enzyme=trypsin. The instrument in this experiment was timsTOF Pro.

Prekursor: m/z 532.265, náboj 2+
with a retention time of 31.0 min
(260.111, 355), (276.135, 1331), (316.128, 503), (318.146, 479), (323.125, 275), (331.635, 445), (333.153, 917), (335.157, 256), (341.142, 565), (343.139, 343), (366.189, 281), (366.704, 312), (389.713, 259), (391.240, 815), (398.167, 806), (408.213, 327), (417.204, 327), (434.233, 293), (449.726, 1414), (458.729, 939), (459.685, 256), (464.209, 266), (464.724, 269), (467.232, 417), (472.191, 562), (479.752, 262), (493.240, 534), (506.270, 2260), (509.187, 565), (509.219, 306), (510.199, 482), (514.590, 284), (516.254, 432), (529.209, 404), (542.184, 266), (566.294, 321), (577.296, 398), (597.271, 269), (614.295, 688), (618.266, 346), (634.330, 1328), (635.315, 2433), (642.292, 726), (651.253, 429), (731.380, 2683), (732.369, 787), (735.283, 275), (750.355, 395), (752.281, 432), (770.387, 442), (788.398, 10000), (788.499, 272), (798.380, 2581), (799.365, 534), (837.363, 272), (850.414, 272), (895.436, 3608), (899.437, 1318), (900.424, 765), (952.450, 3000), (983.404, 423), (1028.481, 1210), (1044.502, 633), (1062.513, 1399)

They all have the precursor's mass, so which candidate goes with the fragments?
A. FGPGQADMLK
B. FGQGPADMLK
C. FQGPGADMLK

C, sequence FQGPGADMLK. b and y ions matched: 4 for A, 7 for B and 10 for C.

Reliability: 0.99
Interpreted peaks: 391.240 is y3 | 506.270 is y4 | 577.296 is y5 | 634.330 is y6 | 731.380 is y7 | 366.189 is y7²⁺ | 788.398 is y8 | 458.729 is y9²⁺ | 276.135 is b2 | 333.153 is b3 | 770.387 is y8-H2O | 899.437 is y9-NH3 | 449.726 is y9-H2O²⁺ | 316.128 is b3-NH3